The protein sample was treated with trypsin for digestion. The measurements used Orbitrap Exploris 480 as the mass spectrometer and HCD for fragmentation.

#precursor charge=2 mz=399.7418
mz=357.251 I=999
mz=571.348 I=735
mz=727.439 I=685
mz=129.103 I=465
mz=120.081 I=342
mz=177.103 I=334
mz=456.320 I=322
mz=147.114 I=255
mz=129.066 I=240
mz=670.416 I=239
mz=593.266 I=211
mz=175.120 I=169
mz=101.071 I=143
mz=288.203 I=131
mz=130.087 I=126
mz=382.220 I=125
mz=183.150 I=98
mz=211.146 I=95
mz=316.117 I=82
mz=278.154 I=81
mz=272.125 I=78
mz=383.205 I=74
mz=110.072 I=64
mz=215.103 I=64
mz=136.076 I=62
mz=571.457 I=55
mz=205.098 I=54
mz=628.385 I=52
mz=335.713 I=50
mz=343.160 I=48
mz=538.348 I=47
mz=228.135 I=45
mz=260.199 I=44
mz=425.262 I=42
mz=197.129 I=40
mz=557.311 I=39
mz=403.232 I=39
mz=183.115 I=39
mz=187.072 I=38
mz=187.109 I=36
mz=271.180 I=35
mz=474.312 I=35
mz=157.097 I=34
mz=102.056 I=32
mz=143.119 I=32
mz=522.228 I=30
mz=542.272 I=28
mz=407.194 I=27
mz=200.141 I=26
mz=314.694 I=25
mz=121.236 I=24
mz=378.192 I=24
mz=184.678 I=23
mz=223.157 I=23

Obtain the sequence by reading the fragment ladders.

For the precursor at m/z 399.7418 in charge state 2+, the neutral mass is 797.469 Da.

y series from the C-terminal end, starting value H2O + H+ (19.018):
y1 147.114: +128.096 = K
y2 260.199: +113.085 = L/I
y3 357.251: +97.052 = P
y4 456.320: +99.069 = V
y5 571.348: +115.028 = D
y6 670.416: +99.068 = V
y7 727.439: +57.023 = G
Mass difference, last y ion to MH+: 71.04 = A

b ions in order from the N-terminus, measured from a proton (1.007):
b 129.066: +128.059 = a gap (could be Q, or A + G, in either order)
b 228.135: +99.069 = V
b 343.160: +115.025 = D

The matched sequence, AGVDVPIK, has a theoretical mass of 797.465 Da. The masses do not tell L from I, so that choice is not read from the ladders.

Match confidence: secure, 99%
Fragment ions: {"101.071": "a2", "129.066": "b2", "129.103": "y1-H2O", "130.087": "y1-NH3", "147.114": "y1", "157.097": "int GV", "183.150": "int PI-CO", "187.109": "int VD-CO", "197.129": "int VP", "200.141": "a3", "211.146": "int PI", "215.103": "int VD", "228.135": "b3", "260.199": "y2", "272.125": "int GVD", "335.713": "y6++", "343.160": "b4", "357.251": "y3", "456.320": "y4", "571.348": "y5", "670.416": "y6", "727.439": "y7"}